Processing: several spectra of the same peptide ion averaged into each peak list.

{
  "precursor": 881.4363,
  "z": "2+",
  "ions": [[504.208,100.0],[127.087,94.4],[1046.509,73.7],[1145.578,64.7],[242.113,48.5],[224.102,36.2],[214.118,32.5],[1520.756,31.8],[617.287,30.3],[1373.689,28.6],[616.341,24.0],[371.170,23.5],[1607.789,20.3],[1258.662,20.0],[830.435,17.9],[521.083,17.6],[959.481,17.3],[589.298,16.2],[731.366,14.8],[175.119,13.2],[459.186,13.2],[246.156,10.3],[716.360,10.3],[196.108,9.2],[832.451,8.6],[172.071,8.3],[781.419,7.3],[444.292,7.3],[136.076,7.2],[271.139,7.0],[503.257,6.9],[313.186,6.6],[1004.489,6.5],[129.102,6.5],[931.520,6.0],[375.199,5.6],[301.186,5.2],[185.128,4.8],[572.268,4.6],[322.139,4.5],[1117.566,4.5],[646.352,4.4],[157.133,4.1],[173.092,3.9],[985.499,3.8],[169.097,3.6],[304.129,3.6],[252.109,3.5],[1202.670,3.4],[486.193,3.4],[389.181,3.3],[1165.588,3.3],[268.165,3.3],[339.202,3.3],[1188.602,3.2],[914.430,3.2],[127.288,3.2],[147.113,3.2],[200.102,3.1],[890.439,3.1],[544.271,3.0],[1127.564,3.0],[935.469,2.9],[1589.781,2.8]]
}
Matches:
- [Carbamidomethyl]-PSFDIVSEVDLQEAR, near certain, 99%
Protein's organism: Escherichia coli
Matched peaks: y1 (175.12); y2 (246.16); y3 (375.20); y4 (503.26); y5 (616.34); y6 (731.37); y7 (830.44); y8 (959.48); y9 (1046.51); y10 (1145.58); y11 (1258.66); y12 (1373.69); y13 (1520.76); y14 (1607.79); b2 (242.11); b3 (389.18); b4 (504.21); b5 (617.29); b6 (716.36); y10-H2O (1127.56); y14-H2O (1589.78); b2-H2O (224.10); b3-H2O (371.17); b4-H2O (486.19); b8-H2O (914.43); a1 (127.09); a2 (214.12); a5 (589.30)

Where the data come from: The biological source of the sample is Escherichia coli. MS/MS fragmentation: HCD.